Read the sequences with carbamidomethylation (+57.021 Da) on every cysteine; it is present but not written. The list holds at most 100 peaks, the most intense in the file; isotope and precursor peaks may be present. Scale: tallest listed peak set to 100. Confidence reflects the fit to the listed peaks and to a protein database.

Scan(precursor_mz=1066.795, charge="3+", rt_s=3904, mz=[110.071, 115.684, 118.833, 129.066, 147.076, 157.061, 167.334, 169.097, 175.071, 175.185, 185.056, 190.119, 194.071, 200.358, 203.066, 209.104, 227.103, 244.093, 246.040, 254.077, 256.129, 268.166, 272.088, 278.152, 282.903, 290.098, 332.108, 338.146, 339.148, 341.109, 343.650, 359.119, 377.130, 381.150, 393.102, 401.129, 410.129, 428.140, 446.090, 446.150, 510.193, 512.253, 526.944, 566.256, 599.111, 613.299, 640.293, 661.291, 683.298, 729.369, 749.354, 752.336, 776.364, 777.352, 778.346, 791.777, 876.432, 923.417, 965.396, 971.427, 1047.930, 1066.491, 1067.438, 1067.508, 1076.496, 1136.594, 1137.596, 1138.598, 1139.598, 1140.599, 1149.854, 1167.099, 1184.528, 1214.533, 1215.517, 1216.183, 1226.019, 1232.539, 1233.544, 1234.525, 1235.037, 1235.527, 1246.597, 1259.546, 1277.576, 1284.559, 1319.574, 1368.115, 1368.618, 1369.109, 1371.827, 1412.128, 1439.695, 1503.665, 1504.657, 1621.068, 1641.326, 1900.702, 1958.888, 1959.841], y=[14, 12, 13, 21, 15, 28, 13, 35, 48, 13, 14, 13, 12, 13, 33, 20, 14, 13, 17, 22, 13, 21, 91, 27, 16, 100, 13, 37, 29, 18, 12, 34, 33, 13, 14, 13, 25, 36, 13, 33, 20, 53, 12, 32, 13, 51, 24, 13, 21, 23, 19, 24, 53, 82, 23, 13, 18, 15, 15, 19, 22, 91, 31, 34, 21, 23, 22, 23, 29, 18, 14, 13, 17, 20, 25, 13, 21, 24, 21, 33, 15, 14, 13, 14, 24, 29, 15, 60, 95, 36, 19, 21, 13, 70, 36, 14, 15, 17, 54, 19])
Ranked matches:
* SSDSSPAVENEHPQETPESNNSVYTSFMK, near certain
Mods: none | Chemical formula: C133H200N36O54S | Explained intensity: 51% | Protein match: 5'-AMP-activated protein kinase subunit gamma-1 (PRKAG1, P54619) | Measured neutral mass: 3197.363 Da | Order taken from the database: A7-V8, E9-H12, P13-T16, P17-E18, S19-N20, N21-V23, S26-F27, M28-K29
Assignments: [(110.071, "imm H"), (147.076, "a2"), (157.061, "b2-H2O"), (169.097, "int PA"), (175.071, "b2"), (185.056, "int SD-H2O"), (203.066, "int SD"), (227.103, "int PE"), (244.093, "int EN"), (256.129, "int SPA"), (268.166, "int PAV"), (272.088, "b3-H2O"), (278.152, "y2"), (290.098, "b3"), (359.119, "b4-H2O"), (377.130, "b4"), (381.150, "int NEH"), (446.150, "b5-H2O"), (510.193, "int ENEH"), (512.253, "y4"), (613.299, "y5"), (640.293, "int PAVENE"), (752.336, "y13(2+)"), (776.364, "y6"), (971.427, "y17-NH3(2+)"), (1076.496, "y9"), (1226.019, "y21-NH3(2+)"), (1234.525, "y21(2+)"), (1235.037, "y21(2+) M+1"), (1259.546, "y11-H2O"), (1277.576, "y11"), (1284.559, "b24-H2O(2+)"), (1319.574, "y23(2+)"), (1368.115, "y24(2+)"), (1368.618, "y24(2+) M+1"), (1369.109, "y24(2+) M+2"), (1503.665, "y13"), (1504.657, "y13 M+1"), (1958.888, "y17")]

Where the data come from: Sample origin: Homo sapiens. Experimental condition: clinical group: histologically normal; time: adult; material: gallbladder; extract: basic reversed-phase peptide fractionation; method: basic reversed-phase fractionation, LTQ Orbitrap Elite; fraction: 04. Acquired with HCD fragmentation.